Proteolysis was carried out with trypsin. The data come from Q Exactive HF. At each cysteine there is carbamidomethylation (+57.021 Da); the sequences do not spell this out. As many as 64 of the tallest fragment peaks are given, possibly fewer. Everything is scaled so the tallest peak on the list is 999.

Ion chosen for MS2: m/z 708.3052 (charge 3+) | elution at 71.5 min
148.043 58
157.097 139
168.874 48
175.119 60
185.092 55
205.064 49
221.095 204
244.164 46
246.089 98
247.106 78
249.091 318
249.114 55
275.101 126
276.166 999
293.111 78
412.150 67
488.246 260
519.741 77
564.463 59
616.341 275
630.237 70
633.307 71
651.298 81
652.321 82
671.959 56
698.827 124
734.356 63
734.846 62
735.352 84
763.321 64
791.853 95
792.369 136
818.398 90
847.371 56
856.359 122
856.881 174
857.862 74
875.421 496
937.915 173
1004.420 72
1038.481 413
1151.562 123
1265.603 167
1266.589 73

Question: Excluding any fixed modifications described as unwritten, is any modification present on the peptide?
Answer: Affirmative: oxidation on M1.

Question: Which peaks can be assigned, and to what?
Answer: y1 +R (175.119), y2 +T (276.166), y4 +PD (488.246), y5 +K (616.341), y7 +SD (818.398), y8 +G (875.421), y9 +Y (1038.481), y9(2+) (519.741), y10 +L (1151.562), y11 +N (1265.603), y11(2+) (633.307), y12(2+) +M (698.827), y13(2+) +A (734.356), y14(2+) +D (791.853), y16(2+) +YE (937.915), b2 +M(ox)T (249.091), b3 +Y (412.150), y15-H2O(2+) (847.371), b2-CH4SO (185.092), b15-H2O(2+) (857.862), a2 (221.095), internal-MN (246.089), internal-YE-H2O (275.101), internal-YE (293.111)

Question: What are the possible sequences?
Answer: M(ox)TYEDAMNLYGSDKPDTR
Confidence: 0.99

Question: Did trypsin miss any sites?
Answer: None present.